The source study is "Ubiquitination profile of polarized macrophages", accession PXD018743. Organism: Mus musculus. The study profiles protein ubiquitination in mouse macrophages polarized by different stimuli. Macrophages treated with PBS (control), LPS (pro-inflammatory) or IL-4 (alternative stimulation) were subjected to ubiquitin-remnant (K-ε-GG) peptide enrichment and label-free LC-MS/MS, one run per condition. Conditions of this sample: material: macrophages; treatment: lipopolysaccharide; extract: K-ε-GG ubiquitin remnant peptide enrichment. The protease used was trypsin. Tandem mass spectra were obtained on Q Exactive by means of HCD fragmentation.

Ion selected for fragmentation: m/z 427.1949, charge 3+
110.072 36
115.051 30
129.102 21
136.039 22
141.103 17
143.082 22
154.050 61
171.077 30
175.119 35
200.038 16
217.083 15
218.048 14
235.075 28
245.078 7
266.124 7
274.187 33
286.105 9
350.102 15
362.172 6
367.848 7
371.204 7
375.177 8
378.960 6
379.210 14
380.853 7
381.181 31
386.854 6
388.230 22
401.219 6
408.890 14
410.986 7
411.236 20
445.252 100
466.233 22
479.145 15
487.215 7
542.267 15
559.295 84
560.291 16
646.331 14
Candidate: SM[Oxidation]DEK[GG]NGNVR
Est. probability: 0.99
Modifications: oxidation on M2 and a diglycine remnant of ubiquitin on K5 | Formula: C48H82N18O21S | Intensity explained: 50% | Stretches of unproven order: S1-M2
Labelled peaks: 171.077 b2-CH4SO, 175.119 y1, 217.083 internal DE-CO, 235.075 b2, 245.078 internal DE, 274.187 y2, 286.105 b3-CH4SO, 350.102 b3, 371.204 y3-NH3, 388.230 y3, 401.219 y6++, 445.252 y4, 479.145 b4, 487.215 internal DEK[GG], 542.267 y5-NH3, 559.295 y5